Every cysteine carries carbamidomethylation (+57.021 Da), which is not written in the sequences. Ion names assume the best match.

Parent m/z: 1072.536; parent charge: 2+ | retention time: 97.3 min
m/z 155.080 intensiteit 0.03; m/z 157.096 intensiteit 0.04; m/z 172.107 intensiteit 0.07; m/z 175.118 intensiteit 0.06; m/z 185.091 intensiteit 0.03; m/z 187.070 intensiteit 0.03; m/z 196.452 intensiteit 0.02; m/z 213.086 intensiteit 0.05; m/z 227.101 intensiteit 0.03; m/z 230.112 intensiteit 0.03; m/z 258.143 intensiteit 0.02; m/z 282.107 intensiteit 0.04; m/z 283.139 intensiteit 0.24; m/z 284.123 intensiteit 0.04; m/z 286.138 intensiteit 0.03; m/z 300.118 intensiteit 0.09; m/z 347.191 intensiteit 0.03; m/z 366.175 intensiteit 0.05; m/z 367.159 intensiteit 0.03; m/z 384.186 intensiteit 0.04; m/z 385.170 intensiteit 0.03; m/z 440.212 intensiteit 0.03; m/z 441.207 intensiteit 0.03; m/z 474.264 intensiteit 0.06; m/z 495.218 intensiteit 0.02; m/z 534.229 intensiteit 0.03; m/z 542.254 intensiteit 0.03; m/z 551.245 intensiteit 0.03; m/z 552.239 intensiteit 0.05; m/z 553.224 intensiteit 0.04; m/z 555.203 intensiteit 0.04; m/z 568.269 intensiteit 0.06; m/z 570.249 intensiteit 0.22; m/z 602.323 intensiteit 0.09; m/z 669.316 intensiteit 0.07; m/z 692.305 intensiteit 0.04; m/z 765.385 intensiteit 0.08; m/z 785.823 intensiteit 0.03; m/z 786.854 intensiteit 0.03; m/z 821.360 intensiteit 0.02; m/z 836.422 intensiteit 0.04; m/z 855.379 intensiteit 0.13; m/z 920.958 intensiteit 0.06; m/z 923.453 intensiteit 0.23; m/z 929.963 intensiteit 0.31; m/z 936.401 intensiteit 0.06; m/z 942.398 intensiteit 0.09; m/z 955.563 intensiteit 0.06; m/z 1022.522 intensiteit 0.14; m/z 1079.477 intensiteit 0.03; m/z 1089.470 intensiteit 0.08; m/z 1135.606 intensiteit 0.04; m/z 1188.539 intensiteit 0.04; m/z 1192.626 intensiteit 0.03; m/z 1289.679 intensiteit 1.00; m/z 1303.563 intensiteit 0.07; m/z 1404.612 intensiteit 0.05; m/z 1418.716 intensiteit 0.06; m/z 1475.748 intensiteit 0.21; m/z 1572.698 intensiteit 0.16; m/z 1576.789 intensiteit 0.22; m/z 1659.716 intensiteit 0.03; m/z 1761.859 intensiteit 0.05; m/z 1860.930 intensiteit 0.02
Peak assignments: y1 +R (175.118); y4 +GLE (474.264); y6 +GA (602.323); y7 +Y (765.385); y8 +A (836.422); y9 +S (923.453); y10 +V (1022.522); y11 +L (1135.606); y12 +G (1192.626); y13 +P (1289.679); y14 +E (1418.716); y15 +G (1475.748); y16 +T (1576.789); y18 +GQ (1761.859); y19^2 +P (929.963); b2 +VG (157.096); b3 +E (286.138); b5 +PG (440.212); b6 +Q (568.269); b7 +T (669.316); b9 +GE (855.379); y19-H2O^2 (920.958); b6-NH3 (551.245); a3 (258.143); internal-PG (155.080); internal-GE (187.070); internal-EP (227.101); internal-QT (230.112); internal-PGQ (283.139); internal-GEP (284.123); internal-PGQT (384.186); internal-TGEP (385.170); internal-PGQTG (441.207); internal-PGQTGE (570.249)
ID: VGEPGQTGEPGLVSAYGAGLER
Est. probability: 99%
Not ruled out: none
Calculated mass: 2143.0546 Da | Backbone bonds with an ion: 17 of 21 | Protein: Filamin B (FLNB, A0A671XTP3) | Protein's organism: Sparus aurata | Measured neutral mass: 2143.057 Da | Residues whose order the peaks leave open: V1-G2, G17-A18, G19-E21

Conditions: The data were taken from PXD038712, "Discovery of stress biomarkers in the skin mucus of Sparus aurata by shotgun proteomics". Species: Sparus aurata. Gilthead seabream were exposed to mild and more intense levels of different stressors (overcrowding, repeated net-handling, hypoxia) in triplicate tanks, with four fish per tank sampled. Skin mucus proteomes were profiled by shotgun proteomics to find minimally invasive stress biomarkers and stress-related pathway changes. Sample conditions: material: skin mucus; treatment: hypoxia. Cleaved with trypsin. The measurements were made on Q Exactive.